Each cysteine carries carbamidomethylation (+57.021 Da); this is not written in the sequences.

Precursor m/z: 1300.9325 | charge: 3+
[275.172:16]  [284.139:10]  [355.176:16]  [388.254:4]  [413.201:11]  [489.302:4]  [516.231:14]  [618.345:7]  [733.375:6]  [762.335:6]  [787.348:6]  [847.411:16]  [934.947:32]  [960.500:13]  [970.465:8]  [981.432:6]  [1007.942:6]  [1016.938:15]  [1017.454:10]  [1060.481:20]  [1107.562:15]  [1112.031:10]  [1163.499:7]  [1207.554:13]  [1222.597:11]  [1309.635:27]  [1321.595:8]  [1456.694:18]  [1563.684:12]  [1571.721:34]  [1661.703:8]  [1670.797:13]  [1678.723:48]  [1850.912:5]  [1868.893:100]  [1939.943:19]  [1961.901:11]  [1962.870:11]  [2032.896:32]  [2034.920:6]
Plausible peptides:
- KEEEPSSSSVFNQNDPWAPTVDFSDFINN(deam)ETIAGK (prob. 0.95)
Modified residues: deamidation on N29 | Calculated monoisotopic mass: 3899.7650 Da | Explained intensity: 92% | Protein: Amine oxidase [copper-containing] 3 (AOC3, Q16853) | Organism: Homo sapiens | Observed mass: 3899.776 Da | Stretches of unproven order: K1-E4, P5-S7, S8-V10, Q13-N14, P16-W17, P19-T20, A33-K35
Assigned peaks:
275.172  y3
284.139  internal-PW
355.176  internal-PWA
388.254  y4
413.201  internal-PTVD
489.302  y5
516.231  b4
618.345  y6
733.375  y7
787.348  b7
847.411  y8
934.947  y17^2
960.500  y9
970.465  y18^2
981.432  b17^2
1007.942  b18-H2O^2
1016.938  b18^2
1060.481  b10
1107.562  y10
1112.031  y20^2
1207.554  b11
1222.597  y11
1309.635  y12
1321.595  b12
1456.694  y13
1563.684  b14
1571.721  y14
1661.703  b15-NH3
1670.797  y15
1678.723  b15
1850.912  y17-H2O
1868.893  y17
1939.943  y18
2032.896  b18

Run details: Organism of origin: Homo sapiens. Sample details: material: lung tissue; clinical group: lung adenocarcinoma tumor; method: nanoLC-MS/MS, Q Exactive Plus, data-dependent, label-free. Digestion was done with trypsin. Spectra were acquired by HCD fragmentation.